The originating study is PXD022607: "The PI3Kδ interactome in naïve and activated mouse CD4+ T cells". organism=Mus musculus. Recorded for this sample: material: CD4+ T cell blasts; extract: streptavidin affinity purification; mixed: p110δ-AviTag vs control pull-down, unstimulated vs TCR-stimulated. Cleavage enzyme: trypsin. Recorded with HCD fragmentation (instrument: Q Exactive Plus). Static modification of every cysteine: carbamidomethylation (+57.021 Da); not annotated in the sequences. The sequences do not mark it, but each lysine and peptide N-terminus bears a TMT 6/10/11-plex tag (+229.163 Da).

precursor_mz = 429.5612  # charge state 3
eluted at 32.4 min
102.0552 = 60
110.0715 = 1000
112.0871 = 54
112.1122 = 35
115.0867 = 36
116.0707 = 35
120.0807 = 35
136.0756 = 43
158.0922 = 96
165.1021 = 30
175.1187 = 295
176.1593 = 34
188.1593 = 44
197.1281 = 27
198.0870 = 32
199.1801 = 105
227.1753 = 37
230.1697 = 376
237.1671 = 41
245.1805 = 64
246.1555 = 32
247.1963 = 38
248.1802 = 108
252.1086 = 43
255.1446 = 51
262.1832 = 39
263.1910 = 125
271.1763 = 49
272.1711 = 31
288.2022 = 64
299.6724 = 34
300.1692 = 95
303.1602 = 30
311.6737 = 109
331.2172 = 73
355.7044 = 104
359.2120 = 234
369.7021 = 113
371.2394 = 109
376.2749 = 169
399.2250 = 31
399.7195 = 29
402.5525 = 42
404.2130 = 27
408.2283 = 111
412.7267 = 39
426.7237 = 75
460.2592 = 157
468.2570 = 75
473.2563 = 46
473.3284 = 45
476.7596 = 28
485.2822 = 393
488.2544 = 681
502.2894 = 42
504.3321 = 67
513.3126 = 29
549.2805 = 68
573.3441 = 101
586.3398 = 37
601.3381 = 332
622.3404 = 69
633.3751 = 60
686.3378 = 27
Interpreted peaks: y1 +R 175.1187; y2 +L 288.2022; y4 +NM(ox) 549.2805; y5 +H 686.3378; b1 +E 359.2120; b2 +E 488.2544; b3 +L 601.3381; b4(2+) +H 369.7021; b5(2+) +N 426.7237; y1-17 158.0922; y2-17 271.1763; y3-64 371.2394; y4-64 485.2822; y5-64 622.3404; a1 331.2172; a2 460.2592; a3 573.3441; parent-64(3+) 408.2283; internal HN 252.1086; imm E 102.0552; imm H 110.0715; imm R-17 112.0871; cleaved tag 230.1697
Leading candidate: EELHNM(ox)LR
Conf.: 0.99
Mods: oxidation on M6 | Calculated monoisotopic mass: 1285.6652 Da | Backbone bonds with an ion: 7 of 7 | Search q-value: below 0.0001 | From protein: Chromatin-remodeling ATPase INO80 (Ino80, Q6ZPV2) | Neutral mass: 1285.662 Da | Residues whose order the peaks leave open: none